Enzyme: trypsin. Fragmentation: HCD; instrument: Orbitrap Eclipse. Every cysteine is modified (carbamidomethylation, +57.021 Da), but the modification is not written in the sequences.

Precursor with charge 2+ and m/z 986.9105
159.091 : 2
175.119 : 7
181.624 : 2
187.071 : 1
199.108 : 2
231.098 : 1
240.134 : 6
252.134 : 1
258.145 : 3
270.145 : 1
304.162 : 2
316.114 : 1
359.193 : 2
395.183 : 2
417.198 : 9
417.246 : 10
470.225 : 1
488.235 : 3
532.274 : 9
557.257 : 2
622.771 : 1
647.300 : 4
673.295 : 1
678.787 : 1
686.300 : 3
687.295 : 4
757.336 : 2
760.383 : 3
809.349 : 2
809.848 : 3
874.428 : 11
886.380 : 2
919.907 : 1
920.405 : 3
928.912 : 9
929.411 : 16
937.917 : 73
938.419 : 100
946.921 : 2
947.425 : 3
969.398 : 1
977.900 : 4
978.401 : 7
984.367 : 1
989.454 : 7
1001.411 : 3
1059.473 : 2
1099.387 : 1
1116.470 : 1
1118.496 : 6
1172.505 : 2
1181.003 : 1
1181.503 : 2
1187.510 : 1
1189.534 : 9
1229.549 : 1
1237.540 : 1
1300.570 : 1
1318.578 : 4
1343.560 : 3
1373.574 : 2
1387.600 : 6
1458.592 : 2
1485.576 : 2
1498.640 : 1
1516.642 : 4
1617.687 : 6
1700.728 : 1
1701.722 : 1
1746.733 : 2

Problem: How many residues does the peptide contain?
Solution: The peptide has 16 residues.

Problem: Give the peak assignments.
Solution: 175.119 -> y1 +R | 304.162 -> y2 +E | 417.246 -> y3 +L | 532.274 -> y4 +D | 647.300 -> y5 +D | 760.383 -> y6 +L | 874.428 -> y7 +N | 989.454 -> y8 +D | 1118.496 -> y9 +E | 1189.534 -> y10 +A | 1318.578 -> y11 +E | 1485.576 -> y12 +S(ph) | 258.145 -> b2 +KE | 359.193 -> b3 +T | 488.235 -> b4 +E | 1099.387 -> b9 | 1172.505 -> y10-NH3 | 1300.570 -> y11-H2O | 1387.600 -> y12-H3PO4 | 1516.642 -> y13-H3PO4 | 1617.687 -> y14-H3PO4 | 809.349 -> y14-H3PO4^2 | 1746.733 -> y15-H3PO4 | 240.134 -> b2-H2O | 470.225 -> b4-H2O | 557.257 -> b5-H3PO4 | 686.300 -> b6-H3PO4 | 757.336 -> b7-H3PO4 | 886.380 -> b8-H3PO4 | 1001.411 -> b9-H3PO4 | 1343.560 -> b12-H3PO4 | 1458.592 -> b13-H3PO4 | 1700.728 -> b15-H3PO4 | 937.917 -> precursor-H3PO4^2 | 977.900 -> precursor-H2O^2 | 978.401 -> precursor-NH3^2 | 231.098 -> ET internal | 316.114 -> AED internal | 809.848 -> y14-H3PO4^2 M+1 | 938.419 -> precursor-H3PO4^2 M+1 | 1701.722 -> b15-H3PO4 M+1

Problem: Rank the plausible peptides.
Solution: KETES(ph)EAEDNLDDLER
ID confidence: 99%

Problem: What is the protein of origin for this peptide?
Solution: Serine/arginine repetitive matrix protein 1 (Srrm1, A0A8C2M3Y0), residues 900 to 915; number of other genes with the same peptide: 1.

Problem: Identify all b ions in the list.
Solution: b2, b3, b4 and b9.